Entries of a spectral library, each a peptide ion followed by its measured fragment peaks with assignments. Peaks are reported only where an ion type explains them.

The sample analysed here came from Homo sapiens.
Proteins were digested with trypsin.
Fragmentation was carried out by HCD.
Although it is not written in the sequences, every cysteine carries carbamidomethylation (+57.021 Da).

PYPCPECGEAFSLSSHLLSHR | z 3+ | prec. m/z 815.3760
> [963.961,100] (y17^2+)
> [728.671,93] (y19^3+)
> [1092.501,71] (y19^2+)
> [233.129,46] (a2)
> [258.091,44] (PC internal)
> [783.358,24] (y20^3+ M+1)
> [261.123,21] (b2)
> [230.096,19] (PC-28 internal)
> [696.320,16] (y18^3+)
> [783.022,12] (y20^3+)
> [1043.969,12] (y18^2+)
> [175.119,11] (y1)
> [512.294,10] (y4)
> [399.209,10] (y3)
> [850.909,9] (y15^2+)
> [120.081,8] (imm. F)
> [625.379,5] (y5)
> [936.495,4] (y8)
> [110.072,4] (imm. H)
> [849.468,4] (y7)
> [1136.616,3] (y10)
> [954.952,3] (y17-18^2+)
> [677.865,3] (y12^2+)
> [136.076,3] (imm. Y)
> [771.388,3] (y14^2+ M+1)
> [468.753,2] (y8^2+)
> [1174.021,2] (y20^2+)
> [770.891,2] (y14^2+)
Certainty: 0.99

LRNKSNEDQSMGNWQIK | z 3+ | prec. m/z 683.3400
> [745.400,100] (y6)
> [479.242,86] (b8^2+)
> [963.472,83] (y8)
> [876.441,59] (y7)
> [677.665,51] (precursor-17^3+)
> [737.840,41] (b13^2+)
> [159.092,37] (imm. W)
> [147.113,34] (y1)
> [957.477,32] (b8)
> [260.197,32] (y2)
> [1074.507,23] (y9-17)
> [421.728,22] (b7^2+)
> [543.272,22] (b9^2+)
> [677.337,21] (precursor-18^3+)
> [512.330,19] (b4)
> [574.336,19] (y4)
> [842.449,19] (b7)
> [830.880,19] (b14^2+)
> [129.103,19] (y1-18)
> [130.087,19] (y1-17)
> [253.166,17] (b2-17)
> [586.788,17] (b10^2+)
> [578.277,16] (b10-17^2+)
> [894.910,16] (b15^2+)
> [534.761,16] (b9-17^2+)
> [470.731,15] (b8-17^2+)
> [1091.534,15] (y9)
> [577.780,15] (b10-18^2+)
> [388.256,15] (y3)
> [729.328,14] (b13-17^2+)
> [244.093,14] (NE internal)
> [470.238,13] (b8-18^2+)
> [270.193,13] (b2)
> [315.145,13] (WQ internal)
> [371.228,13] (y3-17)
> [713.411,13] (b6)
> [688.380,12] (y5)
> [1206.558,12] (y10)
> [886.395,12] (b15-17^2+)
> [652.307,11] (b11^2+)
> [384.236,11] (b3)
> [537.264,11] (y9-18^2+)
> [370.246,10] (y3-18)
> [939.466,10] (b8-18)
> [534.266,9] (b9-18^2+)
> [1085.538,9] (b9)
> [413.217,9] (b7-17^2+)
> [940.458,9] (b8-17)
> [822.371,8] (b14-17^2+)
Certainty: 0.99

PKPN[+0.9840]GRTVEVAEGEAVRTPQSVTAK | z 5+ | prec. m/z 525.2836
> [129.103,100] (y1-18)
> [579.337,64] (y11^2+)
> [147.113,56] (y1)
> [672.369,47] (y13^2+)
> [540.297,43] (b10^2+)
> [102.055,36] (imm. E)
> [226.155,34] (b2)
> [490.762,31] (b9^2+)
> [575.816,29] (b11^2+)
> [130.087,28] (y1-17)
> [543.818,24] (y10^2+)
> [643.857,17] (y12^2+)
> [201.123,16] (y2-17)
> [737.392,16] (y14^2+ M+1)
> [736.889,15] (y14^2+)
> [505.301,15] (y5)
> [218.150,14] (y2)
> [101.072,13] (imm. Q)
> [319.198,12] (y3)
> [494.285,12] (y9^2+)
> [727.887,12] (y14-18^2+)
> [200.139,11] (y2-18)
Certainty: 0.99

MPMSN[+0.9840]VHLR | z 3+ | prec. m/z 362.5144
> [104.054,100] (imm. M)
> [726.393,95] (y6)
> [524.334,73] (y4)
> [201.107,71] (a2)
> [213.136,46] (y3^2+)
> [318.834,43] (y8^3+)
> [425.264,40] (y3)
> [175.120,39] (y1)
> [857.434,37] (y7)
> [639.361,36] (y5)
> [288.204,32] (y2)
> [110.072,30] (imm. H)
> [229.102,25] (b2)
> [262.670,25] (y4^2+)
> [320.184,14] (y5^2+)
> [431.162,13] (PMSN[+0.9840] internal)
> [429.219,12] (y7^2+)
> [191.086,10] (MS-28 internal)
> [354.695,9] (y6-18^2+)
> [316.133,7] (PMS internal)
> [219.081,7] (MS internal)
> [158.093,7] (y1-17)
> [477.747,7] (y8^2+)
> [408.237,6] (y3-17)
> [708.383,6] (y6-18)
> [622.336,6] (y5-17)
> [709.368,6] (y6-17)
> [237.136,6] (VH internal)
> [251.151,5] (HL internal)
> [507.310,4] (y4-17)
> [839.419,4] (y7-18)
> [439.195,3] (SN[+0.9840]VH internal)
> [112.088,3] (imm. R-17)
> [420.214,3] (y7-18^2+)
> [223.156,3] (HL-28 internal)
Certainty: 0.99